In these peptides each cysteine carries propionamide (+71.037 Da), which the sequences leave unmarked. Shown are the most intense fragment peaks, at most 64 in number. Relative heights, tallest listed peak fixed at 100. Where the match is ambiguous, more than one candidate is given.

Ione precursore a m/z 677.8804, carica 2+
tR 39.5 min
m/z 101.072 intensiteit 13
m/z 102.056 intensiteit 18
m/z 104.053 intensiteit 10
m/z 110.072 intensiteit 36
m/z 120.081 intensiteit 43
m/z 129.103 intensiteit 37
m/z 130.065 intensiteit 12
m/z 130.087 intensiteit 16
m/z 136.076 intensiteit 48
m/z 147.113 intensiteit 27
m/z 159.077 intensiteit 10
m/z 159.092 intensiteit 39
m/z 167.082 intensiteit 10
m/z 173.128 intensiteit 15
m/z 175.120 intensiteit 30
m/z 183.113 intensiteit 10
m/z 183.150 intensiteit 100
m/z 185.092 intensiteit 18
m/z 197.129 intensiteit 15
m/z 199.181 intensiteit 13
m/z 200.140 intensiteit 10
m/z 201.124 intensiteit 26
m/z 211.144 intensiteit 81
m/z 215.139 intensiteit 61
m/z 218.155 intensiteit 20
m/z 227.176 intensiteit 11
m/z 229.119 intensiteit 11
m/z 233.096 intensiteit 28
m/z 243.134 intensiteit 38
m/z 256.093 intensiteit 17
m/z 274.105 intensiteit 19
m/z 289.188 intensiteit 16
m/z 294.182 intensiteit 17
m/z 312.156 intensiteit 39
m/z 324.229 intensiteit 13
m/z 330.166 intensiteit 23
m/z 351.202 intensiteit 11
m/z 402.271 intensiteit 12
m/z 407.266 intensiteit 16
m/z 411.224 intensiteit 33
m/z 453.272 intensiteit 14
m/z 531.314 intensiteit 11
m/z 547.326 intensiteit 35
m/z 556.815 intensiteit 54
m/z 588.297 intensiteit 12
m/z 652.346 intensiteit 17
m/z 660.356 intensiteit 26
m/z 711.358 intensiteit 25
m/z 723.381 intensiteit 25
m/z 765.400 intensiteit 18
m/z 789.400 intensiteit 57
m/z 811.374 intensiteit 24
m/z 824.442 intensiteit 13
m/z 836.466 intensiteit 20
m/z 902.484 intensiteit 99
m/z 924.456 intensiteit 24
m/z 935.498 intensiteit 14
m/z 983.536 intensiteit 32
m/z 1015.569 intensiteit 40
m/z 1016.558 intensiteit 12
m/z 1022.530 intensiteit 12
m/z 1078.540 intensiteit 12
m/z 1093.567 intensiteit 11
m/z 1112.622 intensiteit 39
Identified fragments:
102.06  immonium E
129.10  y1-H2O
130.09  y1-NH3
147.11  y1
200.14  y2-H2O
201.12  y2-NH3
215.14  a2
243.13  b2
289.19  y3
324.23  int PLI
402.27  y4
453.27  b4
531.31  y5
556.82  y10++
660.36  y6
711.36  int PLIEEE
789.40  y7
824.44  b7
902.48  y8
1015.57  y9
1112.62  y10
What it could be:
* LEPLIEEEIAAK | confident, 99%
Modified residues: none
Bond coverage: 9 of 11
Precursor neutral mass: 1353.746 Da
Order not shown by the fragments: L1-E2
Likely co-fragmented peptide: ASDVFLAVQSYR, 2+, precursor 678.36. Ions: b2 159.08, y1 175.12, b3 274.11, y5 652.35, y6 723.38, y7 836.47, y8 983.54

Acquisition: The proteins were cleaved with trypsin. MS/MS acquired on Q Exactive.